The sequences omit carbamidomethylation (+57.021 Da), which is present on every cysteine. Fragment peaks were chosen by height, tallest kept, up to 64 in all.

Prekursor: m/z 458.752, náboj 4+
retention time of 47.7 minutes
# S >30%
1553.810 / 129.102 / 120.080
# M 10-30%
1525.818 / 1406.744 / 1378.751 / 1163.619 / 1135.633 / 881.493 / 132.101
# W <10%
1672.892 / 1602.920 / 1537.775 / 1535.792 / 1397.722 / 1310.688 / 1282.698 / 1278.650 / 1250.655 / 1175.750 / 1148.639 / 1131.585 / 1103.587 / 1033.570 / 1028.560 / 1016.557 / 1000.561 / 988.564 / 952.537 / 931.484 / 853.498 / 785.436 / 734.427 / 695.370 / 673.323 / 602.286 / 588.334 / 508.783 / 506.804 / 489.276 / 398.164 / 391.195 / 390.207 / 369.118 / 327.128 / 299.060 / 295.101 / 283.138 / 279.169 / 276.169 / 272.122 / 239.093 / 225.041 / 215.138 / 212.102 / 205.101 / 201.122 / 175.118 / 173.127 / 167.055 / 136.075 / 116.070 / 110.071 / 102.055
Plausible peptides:
  FKDPNAPKRPPSAFFL (0.90)
Modified residues: none
Calculated mass: 1830.9781 Da
Explained intensity: 55%
Backbone bonds with an ion: 7 of 15
Protein: High mobility group protein B1 (Hmgb1, P63158)
Taxon: Mus musculus
Measured neutral mass: 1830.979 Da
Matched peaks:
- 120.080: immonium F
- 132.101: y1
- 212.102: internal-PN
- 276.169: b2
- 279.169: y2
- 283.138: internal-PNA
- 327.128: internal-DPN
- 391.195: b3
- 398.164: internal-DPNA
- 602.286: b5
- 673.323: b6
- 1378.751: a13
- 1406.744: b13
- 1525.818: a14
- 1535.792: b14-H2O
- 1553.810: b14

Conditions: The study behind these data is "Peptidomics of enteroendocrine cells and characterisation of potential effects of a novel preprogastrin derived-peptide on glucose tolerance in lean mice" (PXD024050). This sample is of Mus musculus origin. Sample preparation did not include digestion with a protease. Acquisition instrument: Q Exactive.